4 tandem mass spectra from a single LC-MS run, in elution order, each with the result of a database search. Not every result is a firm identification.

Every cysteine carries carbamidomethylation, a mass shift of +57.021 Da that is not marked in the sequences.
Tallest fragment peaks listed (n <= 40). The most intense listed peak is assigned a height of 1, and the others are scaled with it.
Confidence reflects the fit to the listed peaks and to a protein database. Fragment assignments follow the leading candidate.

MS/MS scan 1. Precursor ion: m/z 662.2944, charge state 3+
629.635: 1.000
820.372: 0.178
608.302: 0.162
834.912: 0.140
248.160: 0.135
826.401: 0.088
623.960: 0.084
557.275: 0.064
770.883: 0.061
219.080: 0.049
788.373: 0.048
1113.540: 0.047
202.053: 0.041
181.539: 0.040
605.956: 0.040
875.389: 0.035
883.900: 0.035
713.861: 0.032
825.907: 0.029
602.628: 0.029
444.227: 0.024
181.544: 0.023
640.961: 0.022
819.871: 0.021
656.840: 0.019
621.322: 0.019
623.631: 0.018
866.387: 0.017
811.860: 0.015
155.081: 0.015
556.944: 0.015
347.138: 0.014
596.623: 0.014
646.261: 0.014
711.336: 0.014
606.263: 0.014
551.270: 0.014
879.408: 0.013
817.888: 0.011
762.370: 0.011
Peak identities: none made
Best match: unknown

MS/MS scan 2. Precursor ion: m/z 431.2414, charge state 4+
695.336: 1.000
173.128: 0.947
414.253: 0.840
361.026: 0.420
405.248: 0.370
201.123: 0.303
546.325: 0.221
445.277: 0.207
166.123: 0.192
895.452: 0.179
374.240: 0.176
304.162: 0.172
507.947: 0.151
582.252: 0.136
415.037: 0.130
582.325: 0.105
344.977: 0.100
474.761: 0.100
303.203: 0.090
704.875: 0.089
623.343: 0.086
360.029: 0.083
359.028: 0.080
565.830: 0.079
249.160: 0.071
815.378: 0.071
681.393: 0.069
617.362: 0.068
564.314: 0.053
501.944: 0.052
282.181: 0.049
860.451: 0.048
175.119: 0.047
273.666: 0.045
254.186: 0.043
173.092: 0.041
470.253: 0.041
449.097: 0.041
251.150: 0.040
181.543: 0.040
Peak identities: none made
Best match: no confident match

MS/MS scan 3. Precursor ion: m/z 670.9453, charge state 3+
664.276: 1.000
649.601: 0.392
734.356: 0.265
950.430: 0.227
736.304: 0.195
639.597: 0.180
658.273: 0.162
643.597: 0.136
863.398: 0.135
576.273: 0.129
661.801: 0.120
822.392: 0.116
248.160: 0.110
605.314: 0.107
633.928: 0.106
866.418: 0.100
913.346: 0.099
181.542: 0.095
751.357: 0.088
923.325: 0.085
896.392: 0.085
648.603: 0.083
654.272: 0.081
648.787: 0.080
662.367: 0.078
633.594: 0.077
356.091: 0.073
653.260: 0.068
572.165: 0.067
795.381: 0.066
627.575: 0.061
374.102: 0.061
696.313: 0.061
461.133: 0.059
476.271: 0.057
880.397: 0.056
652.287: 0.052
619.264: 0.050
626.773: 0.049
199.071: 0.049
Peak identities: none made
Best match: not identified

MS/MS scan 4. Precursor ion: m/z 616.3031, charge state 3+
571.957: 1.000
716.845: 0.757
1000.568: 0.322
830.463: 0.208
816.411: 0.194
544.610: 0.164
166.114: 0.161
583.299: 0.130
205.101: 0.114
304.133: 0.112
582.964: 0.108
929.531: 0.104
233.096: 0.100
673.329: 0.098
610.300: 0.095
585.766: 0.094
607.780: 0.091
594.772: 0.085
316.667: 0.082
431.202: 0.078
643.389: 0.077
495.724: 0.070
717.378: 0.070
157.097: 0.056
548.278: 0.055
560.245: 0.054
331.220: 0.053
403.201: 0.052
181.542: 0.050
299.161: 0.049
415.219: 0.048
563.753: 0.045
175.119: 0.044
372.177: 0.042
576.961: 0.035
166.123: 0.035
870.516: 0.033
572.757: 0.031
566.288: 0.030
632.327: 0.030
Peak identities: none made
Best match: no confident match

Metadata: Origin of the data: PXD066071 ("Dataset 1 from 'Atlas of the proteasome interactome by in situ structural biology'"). This one is from Homo sapiens. Conditions of this sample: treatment: in situ SDA crosslinking with UV; fraction: SEC fraction 10. Protein digestion was performed with trypsin. Instrument | Orbitrap Eclipse.